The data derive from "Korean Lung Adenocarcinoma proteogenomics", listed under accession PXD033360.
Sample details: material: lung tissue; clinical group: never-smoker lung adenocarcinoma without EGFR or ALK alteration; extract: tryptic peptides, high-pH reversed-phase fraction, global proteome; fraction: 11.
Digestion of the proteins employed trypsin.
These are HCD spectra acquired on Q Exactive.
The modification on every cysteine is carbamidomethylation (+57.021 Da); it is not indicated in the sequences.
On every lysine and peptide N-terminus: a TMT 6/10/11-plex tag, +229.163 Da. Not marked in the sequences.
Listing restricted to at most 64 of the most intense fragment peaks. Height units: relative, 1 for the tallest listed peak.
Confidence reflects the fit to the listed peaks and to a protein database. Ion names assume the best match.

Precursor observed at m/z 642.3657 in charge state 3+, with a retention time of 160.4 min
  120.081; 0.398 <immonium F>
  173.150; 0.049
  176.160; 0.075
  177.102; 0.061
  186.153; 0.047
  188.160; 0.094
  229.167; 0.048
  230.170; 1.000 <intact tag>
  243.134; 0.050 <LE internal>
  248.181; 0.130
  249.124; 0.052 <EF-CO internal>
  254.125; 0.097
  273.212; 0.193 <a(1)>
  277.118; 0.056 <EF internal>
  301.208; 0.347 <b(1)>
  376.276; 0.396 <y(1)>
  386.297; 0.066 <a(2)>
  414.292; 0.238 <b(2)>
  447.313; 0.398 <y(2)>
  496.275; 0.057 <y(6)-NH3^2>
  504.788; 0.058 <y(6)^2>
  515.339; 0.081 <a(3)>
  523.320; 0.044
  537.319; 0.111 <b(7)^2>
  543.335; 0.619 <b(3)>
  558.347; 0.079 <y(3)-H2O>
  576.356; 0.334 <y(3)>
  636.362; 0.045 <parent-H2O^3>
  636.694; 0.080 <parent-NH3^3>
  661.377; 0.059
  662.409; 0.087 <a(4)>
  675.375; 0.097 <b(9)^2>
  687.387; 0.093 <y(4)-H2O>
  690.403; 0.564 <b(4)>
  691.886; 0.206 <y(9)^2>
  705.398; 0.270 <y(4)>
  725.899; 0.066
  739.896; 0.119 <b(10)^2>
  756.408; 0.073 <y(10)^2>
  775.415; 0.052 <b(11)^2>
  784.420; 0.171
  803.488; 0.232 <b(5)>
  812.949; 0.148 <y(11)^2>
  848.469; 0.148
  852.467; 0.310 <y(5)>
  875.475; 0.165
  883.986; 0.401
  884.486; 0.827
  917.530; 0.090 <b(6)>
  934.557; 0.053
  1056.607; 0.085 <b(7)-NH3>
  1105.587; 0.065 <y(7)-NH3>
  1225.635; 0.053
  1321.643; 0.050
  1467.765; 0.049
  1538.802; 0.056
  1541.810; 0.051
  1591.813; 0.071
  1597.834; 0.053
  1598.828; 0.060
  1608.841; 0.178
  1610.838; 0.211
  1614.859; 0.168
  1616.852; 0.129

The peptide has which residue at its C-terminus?
The residue is lysine (K).

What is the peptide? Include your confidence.
ALEFLNRFEEAK
Confidence in the match: 99%